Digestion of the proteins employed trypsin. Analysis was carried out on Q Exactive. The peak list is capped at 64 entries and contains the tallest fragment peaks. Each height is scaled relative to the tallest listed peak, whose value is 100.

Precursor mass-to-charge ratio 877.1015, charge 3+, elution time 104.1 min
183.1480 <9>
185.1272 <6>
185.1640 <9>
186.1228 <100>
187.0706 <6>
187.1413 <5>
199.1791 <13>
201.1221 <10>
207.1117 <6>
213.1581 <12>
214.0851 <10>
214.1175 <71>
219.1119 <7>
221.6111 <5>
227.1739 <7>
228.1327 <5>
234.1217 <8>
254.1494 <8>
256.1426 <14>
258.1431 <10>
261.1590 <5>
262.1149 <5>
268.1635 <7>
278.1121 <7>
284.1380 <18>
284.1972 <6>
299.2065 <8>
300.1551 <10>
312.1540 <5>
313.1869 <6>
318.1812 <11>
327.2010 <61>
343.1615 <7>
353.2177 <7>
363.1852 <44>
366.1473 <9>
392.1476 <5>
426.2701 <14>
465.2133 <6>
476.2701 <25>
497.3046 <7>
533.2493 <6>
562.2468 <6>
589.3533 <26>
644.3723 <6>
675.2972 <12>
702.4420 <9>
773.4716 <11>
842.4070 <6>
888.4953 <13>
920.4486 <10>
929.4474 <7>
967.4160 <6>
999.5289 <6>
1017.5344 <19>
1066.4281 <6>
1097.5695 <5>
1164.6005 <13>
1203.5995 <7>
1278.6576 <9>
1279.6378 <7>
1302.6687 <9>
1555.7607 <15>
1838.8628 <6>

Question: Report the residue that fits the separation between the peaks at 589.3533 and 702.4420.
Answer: The match is leucine or isoleucine (L/I): gap 113.0887, residue mass 113.0841.

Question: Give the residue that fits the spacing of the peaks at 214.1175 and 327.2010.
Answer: The interval measures 113.0835 and matches leucine or isoleucine (L/I), residue mass 113.0841.

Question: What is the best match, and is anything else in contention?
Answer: NVLVAFM(+15.99)PWGGYNFEDAILLSEK
Assignment confidence: near certain

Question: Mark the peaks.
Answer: int AI 185.1272; int VL-CO 185.1640; a2 186.1228; int DA 187.0706; int IL-CO 199.1791; int LS 201.1221; int VL 213.1581; b2 214.1175; int AF 219.1119; int IL 227.1739; int NF-CO 234.1217; int PW-CO 256.1426; y2-H2O 258.1431; int NF 262.1149; int YN 278.1121; int PW 284.1380; int LVA 284.1972; a3 299.2065; int DAI 300.1551; int VAF 318.1812; b3 327.2010; y3 363.1852; int AFM(+15.99) 366.1473; b4 426.2701; int VAFM(+15.99) 465.2133; y4 476.2701; b5 497.3046; y5 589.3533; b6 644.3723; y6 702.4420; y7 773.4716; y8 888.4953; y9-H2O 999.5289; y9 1017.5344; y10 1164.6005; y11 1278.6576; y14 1555.7607; y16 1838.8628

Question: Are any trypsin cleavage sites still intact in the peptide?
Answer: None were missed.